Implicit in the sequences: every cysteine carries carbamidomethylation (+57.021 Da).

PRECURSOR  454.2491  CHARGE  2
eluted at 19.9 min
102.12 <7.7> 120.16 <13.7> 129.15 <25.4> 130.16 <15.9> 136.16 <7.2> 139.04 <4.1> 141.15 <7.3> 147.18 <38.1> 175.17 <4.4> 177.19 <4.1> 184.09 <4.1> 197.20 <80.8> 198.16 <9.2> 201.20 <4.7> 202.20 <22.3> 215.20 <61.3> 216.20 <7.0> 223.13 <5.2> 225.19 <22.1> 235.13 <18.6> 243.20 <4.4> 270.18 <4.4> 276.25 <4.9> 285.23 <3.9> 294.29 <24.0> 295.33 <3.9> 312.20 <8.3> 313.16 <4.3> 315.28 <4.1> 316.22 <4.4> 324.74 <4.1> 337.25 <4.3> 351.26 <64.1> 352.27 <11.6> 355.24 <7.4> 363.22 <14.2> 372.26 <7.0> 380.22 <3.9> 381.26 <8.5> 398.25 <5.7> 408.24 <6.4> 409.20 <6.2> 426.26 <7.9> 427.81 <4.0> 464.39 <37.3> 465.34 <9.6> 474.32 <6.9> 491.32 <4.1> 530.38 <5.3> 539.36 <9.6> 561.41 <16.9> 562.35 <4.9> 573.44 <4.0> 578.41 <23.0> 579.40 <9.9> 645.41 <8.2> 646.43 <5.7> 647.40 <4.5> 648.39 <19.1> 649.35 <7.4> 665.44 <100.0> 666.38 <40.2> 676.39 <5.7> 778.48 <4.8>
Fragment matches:
| m/z | ion |
|---|---|
| 147.18 | y1+ +K |
| 294.29 | y2+ +F |
| 351.26 | y3+ +G |
| 464.39 | y4+ +L |
| 578.41 | y5+ +N |
| 665.44 | y6+ +S |
| 778.48 | y7+ +L |
| 243.20 | b2+ +EL |
| 129.15 | y1-H2O+ |
| 276.25 | y2-H2O+ |
| 561.41 | y5-NH3+ |
| 648.39 | y6-NH3+ |
| 225.19 | b2-H2O+ |
| 312.20 | b3-H2O+ |
| 426.26 | b4-H2O+ |
| 539.36 | b5-H2O+ |
| 102.12 | a1+ |
| 215.20 | a2+ |
| 120.16 | F immonium |
| 352.27 | y3+ iso1 |
| 465.34 | y4+ iso1 |
| 562.35 | y5-NH3+ iso1 |
| 579.40 | y5+ iso1 |
| 649.35 | y6-NH3+ iso1 |
| 666.38 | y6+ iso1 |
Rank 1: ELSNLGFK, probability 0.99
Matched intensity: 63%
Backbone bonds with an ion: 7 of 7
Species: Nitrosopumilus maritimus

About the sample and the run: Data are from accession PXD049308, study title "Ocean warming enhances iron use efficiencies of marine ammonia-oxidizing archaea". organism=Nitrosopumilus maritimus SCM1. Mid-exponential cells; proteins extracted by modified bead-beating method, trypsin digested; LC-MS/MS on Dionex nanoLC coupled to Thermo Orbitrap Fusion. Sample details: strain: SCM1; material: whole cells; medium: trace metal clean medium with 1 mM ammonia. The digest was prepared with trypsin. MS used: Orbitrap Fusion. The fragment scans are low resolution (about ±0.5 m/z).